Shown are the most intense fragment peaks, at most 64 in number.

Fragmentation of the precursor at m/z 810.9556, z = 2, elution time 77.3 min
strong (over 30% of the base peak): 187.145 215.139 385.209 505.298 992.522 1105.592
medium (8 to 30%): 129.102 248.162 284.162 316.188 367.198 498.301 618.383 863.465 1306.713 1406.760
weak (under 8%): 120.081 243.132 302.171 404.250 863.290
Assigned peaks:
- a2, 187.145
- y10, 1105.592
- b2, 215.139
- y5, 505.298
- b4-H2O, 385.209
- y8, 863.465
- y13, 1406.760
- y2, 248.162
- y6, 618.383
- b3, 316.188
- int ITS-H2O, 284.162
- y1-H2O, 129.102
- y4, 404.250
- int ITS, 302.171
- int IE, 243.132
Suggested sequence: TITSIIENMITGVTK
Est. probability: 0.99
Modifications: none; Mass error: +10.0 ppm; Intensity explained: 80%; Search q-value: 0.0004; Measured neutral mass: 1619.897 Da; Order not shown by the fragments: T1-I2, S4-I5, I6-E7, N8-M9, G12-V13, T14-K15

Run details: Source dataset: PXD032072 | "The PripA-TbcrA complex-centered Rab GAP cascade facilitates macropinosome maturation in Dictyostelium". Sample origin: Dictyostelium discoideum. Digestion enzyme: trypsin. The fragmentation method was HCD, and the measurements were made on Q Exactive.